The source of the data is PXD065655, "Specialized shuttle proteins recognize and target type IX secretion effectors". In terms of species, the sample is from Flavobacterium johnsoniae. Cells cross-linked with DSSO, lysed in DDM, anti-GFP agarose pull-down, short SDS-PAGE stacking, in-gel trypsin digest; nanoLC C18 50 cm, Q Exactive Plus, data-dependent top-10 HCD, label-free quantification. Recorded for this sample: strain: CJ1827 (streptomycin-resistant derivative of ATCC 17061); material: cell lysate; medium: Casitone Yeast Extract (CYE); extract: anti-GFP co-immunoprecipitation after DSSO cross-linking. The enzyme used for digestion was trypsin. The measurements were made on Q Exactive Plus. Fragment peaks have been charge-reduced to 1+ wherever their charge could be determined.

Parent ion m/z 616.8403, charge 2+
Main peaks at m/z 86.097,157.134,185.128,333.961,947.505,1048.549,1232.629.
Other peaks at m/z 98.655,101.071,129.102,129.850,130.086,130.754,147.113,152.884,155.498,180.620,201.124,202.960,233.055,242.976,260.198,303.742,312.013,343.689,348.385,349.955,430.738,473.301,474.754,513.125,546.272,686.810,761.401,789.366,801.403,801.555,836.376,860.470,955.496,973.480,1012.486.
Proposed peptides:
1. AITSVDEKEIK, probability 99%
Elemental formula: C53H93N13O20 | Error: +0.1 ppm | Explained intensity: 64% | Bonds covered: 6 of 10 | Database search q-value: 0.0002 | Observed mass: 1231.666 Da
Assigned peaks:
86.097,Imm-L/I
129.102,y1-H2O
130.086,y1-NH3
147.113,y1
157.134,a2
185.128,b2
260.198,y2
430.738,y7^2
761.401,y6
860.470,y7
947.505,y8
973.480,b9
1048.549,y9